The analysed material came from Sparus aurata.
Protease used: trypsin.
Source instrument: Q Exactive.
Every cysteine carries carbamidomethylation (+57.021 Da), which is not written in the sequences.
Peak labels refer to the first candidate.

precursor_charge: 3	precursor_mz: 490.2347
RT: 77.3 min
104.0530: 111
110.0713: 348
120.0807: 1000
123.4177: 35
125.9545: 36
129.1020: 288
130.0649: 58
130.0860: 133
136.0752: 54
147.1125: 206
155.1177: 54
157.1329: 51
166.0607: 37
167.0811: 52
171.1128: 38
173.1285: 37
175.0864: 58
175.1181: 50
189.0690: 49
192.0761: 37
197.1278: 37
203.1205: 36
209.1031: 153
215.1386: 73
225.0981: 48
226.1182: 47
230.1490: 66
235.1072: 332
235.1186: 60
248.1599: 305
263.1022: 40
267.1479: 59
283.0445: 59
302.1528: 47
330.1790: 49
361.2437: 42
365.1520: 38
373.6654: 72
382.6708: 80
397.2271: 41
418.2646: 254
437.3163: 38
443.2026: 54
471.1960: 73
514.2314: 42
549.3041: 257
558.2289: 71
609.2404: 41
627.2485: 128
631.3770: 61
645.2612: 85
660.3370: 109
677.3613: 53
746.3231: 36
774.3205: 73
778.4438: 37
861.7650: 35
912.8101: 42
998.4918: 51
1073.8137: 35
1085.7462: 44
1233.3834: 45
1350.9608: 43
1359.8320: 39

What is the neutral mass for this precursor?
With 1.00728 as the proton mass, (m/z − 1.00728) × 3 = 1467.682 Da.

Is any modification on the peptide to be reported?
No modification to report.

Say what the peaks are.
y1 (147.1125) | y2 (248.1599) | y3 (361.2437) | y4 (418.2646) | y5 (549.3041) | y6 (677.3613) | y9 (998.4918) | b2 (263.1022) | b4 (471.1960) | b5 (558.2289) | b6 (645.2612) | y1-H2O (129.1020) | y1-NH3 (130.0860) | y2-H2O (230.1490) | y6-NH3 (660.3370) | y6-H2O^2 (330.1790) | b6-H2O (627.2485) | b7-H2O (774.3205) | a2 (235.1072) | a4 (443.2026) | internal-GL (171.1128) | internal-MG (189.0690) | internal-LT-H2O (197.1278) | internal-AH (209.1031) | internal-LT (215.1386) | internal-HS (225.0981) | internal-MGL (302.1528) | imm. M (104.0530) | imm. H (110.0713) | imm. F (120.0807)

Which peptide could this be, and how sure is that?
DFAHSSFQMGLTK [99%]